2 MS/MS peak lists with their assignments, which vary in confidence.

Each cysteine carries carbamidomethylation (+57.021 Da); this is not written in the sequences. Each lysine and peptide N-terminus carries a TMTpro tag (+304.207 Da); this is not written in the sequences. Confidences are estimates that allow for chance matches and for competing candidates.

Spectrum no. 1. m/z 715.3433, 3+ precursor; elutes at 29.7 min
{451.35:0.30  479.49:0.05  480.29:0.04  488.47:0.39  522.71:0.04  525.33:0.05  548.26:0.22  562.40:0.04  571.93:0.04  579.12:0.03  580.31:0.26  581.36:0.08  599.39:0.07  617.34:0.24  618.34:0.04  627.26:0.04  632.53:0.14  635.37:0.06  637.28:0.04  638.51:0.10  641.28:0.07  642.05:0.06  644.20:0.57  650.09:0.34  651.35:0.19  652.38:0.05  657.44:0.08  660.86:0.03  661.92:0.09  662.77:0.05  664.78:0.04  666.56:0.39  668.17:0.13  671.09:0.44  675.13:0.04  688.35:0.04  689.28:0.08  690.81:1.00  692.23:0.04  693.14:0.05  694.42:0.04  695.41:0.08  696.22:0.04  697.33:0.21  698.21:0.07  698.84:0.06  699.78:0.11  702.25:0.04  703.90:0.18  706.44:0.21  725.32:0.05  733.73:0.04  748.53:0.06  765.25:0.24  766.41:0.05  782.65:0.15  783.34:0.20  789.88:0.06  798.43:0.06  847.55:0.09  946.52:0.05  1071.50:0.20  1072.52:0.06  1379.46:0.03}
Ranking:
- SSTGS(ph)PTS(ph)PINAEK: toss-up
- SS(ph)TGSPTS(ph)PINAEK: long shot
- SST(ph)GSPTS(ph)PINAEK: long shot
- S(ph)STGSPTS(ph)PINAEK: long shot
Matched peaks for the leading candidate: 451.35 [y1], 488.47 [y6 2+], 522.71 [y7-H3PO4 2+], 571.93 [y7 2+], 580.31 [y2 or b3], 637.28 [b4], 641.28 [b10-H3PO4 2+], 651.35 [y3], 652.38 [y3 isotope], 661.92 [y9-H2O 2+], 671.09 [y9 2+], 706.44 [b5-H3PO4], 782.65 [b12 2+ or y11 2+], 798.43 [b13-H3PO4 2+], 847.55 [b13 2+], 1071.50 [b8-H3PO4], 1072.52 [b8-H3PO4 isotope], 1379.46 [b10]

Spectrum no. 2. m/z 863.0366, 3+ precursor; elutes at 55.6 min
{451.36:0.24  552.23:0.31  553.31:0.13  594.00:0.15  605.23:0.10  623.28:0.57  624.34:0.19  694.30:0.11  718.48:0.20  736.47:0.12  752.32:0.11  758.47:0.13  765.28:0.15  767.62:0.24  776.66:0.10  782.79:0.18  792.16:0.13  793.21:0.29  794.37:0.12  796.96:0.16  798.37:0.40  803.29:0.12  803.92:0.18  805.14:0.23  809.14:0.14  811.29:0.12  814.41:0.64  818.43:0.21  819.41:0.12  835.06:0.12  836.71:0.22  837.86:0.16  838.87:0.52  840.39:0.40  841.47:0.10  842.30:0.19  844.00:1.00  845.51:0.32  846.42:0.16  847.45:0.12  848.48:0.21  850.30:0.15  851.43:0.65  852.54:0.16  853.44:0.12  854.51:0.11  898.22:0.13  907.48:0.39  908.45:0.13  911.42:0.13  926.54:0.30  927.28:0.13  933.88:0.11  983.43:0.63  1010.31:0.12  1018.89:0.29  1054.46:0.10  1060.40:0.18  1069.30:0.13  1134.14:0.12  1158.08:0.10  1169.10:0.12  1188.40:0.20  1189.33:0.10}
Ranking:
- GWS(ph)ESEQSEEFGGGIATM(ox)ER: toss-up
- GWSES(ph)EQSEEFGGGIATM(ox)ER: long shot
- GWSESEQS(ph)EEFGGGIATM(ox)ER: long shot
Matched peaks for the leading candidate: 451.36 [y3], 552.23 [y4], 553.31 [y4 isotope], 605.23 [y5-H2O], 623.28 [y5], 624.34 [y5 isotope], 718.48 [b10-H3PO4 2+ or y6-H2O], 736.47 [y6], 767.62 [b10 2+], 793.21 [y7], 794.37 [y7 isotope], 850.30 [y8], 907.48 [y9], 908.45 [y9 isotope], 926.54 [b14 2+], 933.88 [b15-H3PO4 2+], 1054.46 [y10], 1060.40 [b6], 1158.08 [b19-H3PO4 2+], 1188.40 [b7], 1189.33 [b7 isotope]

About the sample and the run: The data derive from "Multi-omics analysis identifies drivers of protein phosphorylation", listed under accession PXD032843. Species sampled: Mus musculus. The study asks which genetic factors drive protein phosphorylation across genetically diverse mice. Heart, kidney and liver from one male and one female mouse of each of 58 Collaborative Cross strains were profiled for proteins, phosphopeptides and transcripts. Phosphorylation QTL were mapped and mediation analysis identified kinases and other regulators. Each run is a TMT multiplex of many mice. Sample conditions: strain: Collaborative Cross strains (mixed in multiplex); material: kidney; treatment: fasted 6 hours; extract: Fe-NTA phosphopeptide enrichment; multiplexed samples: male and female mice of 58 Collaborative Cross strains plus pooled reference. The proteins were cleaved with trypsin. Fragmentation | CID. The fragment scans are low resolution (about ±0.5 m/z).